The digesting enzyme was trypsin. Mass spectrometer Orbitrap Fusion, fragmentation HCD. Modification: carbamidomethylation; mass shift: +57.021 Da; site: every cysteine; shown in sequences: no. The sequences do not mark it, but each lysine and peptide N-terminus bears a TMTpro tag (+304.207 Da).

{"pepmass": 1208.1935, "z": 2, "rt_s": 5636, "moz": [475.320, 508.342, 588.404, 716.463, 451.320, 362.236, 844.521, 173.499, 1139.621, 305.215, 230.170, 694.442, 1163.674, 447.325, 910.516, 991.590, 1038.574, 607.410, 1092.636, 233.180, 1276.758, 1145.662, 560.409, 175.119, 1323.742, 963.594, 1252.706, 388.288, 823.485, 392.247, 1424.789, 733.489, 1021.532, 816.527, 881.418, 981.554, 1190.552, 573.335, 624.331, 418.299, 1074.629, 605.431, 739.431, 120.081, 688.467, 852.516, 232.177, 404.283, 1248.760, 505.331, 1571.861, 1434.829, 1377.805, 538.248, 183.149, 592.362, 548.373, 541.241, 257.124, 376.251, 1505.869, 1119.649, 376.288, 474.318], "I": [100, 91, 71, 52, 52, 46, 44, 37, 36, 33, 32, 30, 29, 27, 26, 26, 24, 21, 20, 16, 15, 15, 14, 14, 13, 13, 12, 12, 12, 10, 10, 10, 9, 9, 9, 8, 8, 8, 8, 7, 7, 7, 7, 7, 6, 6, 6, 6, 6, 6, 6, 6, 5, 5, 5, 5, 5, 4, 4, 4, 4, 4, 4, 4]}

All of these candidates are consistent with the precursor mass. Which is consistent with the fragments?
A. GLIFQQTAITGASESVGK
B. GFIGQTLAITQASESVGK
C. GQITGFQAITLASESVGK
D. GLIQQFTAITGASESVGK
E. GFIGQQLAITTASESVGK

GLIQQFTAITGASESVGK, option D. The b and y ion matches total 22 for A, 12 for B, 10 for C, 25 for D and 11 for E.

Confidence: firm
Labelled peaks: 451.32: y1, 508.34: y2, 607.41: y3, 694.44: y4, 823.49: y5, 910.52: y6, 981.55: y7, 1038.57: y8, 1139.62: y9, 1252.71: y10, 1323.74: y11, 1424.79: y12, 1571.86: y13, 362.24: b1, 475.32: b2, 588.40: b3, 716.46: b4, 844.52: b5, 991.59: b6, 1092.64: b7, 1163.67: b8, 1276.76: b9, 1377.81: b10, 1434.83: b11, 1505.87: b12, 1074.63: b7-18, 1145.66: b8-18, 447.33: a2, 560.41: a3, 688.47: a4, 816.53: a5, 963.59: a6, 1248.76: a9, 257.12: int. QQ, 120.08: imm F, 305.22: whole tag